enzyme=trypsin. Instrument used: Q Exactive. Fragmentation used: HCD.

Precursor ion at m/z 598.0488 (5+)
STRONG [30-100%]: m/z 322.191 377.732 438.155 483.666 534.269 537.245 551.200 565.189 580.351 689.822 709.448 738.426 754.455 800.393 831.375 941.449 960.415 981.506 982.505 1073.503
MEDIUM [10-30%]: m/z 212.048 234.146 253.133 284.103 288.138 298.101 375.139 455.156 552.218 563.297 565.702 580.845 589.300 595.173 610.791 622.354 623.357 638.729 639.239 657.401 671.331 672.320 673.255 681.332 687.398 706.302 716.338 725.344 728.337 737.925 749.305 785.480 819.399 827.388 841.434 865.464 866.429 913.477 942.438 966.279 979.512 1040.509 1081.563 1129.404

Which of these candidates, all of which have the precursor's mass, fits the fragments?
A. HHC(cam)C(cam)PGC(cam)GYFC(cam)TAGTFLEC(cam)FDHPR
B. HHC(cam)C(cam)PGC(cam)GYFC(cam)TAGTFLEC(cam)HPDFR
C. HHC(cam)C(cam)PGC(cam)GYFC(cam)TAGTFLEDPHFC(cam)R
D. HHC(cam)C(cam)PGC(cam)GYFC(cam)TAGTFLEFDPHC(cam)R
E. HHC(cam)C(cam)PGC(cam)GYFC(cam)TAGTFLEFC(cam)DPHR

B

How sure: very strong, 99%
Labelled peaks: 322.191 is y2, 534.269 is y4, 671.331 is y5, 831.375 is y6, 960.415 is y7, 1073.503 is y8, 537.245 is y8++, 610.791 is y9++, 689.822 is y11++, 725.344 is y12++, 298.101 is b4++, 375.139 is b6++, 455.156 is b7++, 483.666 is b8++, 1129.404 is b9, 565.189 is b9++, 638.729 is b10++, 716.338 is y12-H2O++